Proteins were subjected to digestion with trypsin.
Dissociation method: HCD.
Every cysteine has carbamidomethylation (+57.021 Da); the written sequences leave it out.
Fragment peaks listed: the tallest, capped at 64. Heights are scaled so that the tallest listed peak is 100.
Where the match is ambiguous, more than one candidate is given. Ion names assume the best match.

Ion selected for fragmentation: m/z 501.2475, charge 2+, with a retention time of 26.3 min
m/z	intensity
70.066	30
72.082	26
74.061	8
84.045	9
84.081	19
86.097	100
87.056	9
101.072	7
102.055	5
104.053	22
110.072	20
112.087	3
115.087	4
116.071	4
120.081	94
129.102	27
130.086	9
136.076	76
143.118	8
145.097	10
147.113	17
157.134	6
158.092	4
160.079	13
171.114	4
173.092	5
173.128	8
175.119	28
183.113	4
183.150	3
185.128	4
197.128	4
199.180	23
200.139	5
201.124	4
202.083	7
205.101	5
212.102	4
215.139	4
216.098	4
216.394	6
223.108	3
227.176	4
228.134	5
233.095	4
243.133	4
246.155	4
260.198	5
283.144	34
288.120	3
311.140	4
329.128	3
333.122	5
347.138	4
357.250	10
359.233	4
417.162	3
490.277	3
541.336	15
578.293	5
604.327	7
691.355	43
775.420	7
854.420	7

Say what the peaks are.
y1 +R at 175.119; y2 +A at 246.155; y4 +ML at 490.277; y5 +N at 604.327; y6 +S at 691.355; y7 +Y at 854.420; b2 +FY at 311.140; y1-NH3 at 158.092; a2 at 283.144; int LA-CO at 157.134; int LA at 185.128; int SN at 202.083; int SNM at 333.122; L/I immonium at 86.097; N immonium at 87.056; M immonium at 104.053; R-NH3 immonium at 112.087; F immonium at 120.081; Y immonium at 136.076

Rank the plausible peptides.
FYSNMLAR [firm, 99%]

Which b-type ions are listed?
b2.

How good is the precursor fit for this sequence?
Error +0.4 ppm vs. calculated m/z 501.2473.

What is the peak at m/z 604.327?
The ion y5 gives the peak at m/z 604.327; it corresponds to the last 5 residues (NMLAR), charge 1+.

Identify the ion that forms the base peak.
At m/z 86.097 the ion is L/I immonium, which denotes the immonium ion of leucine or isoleucine.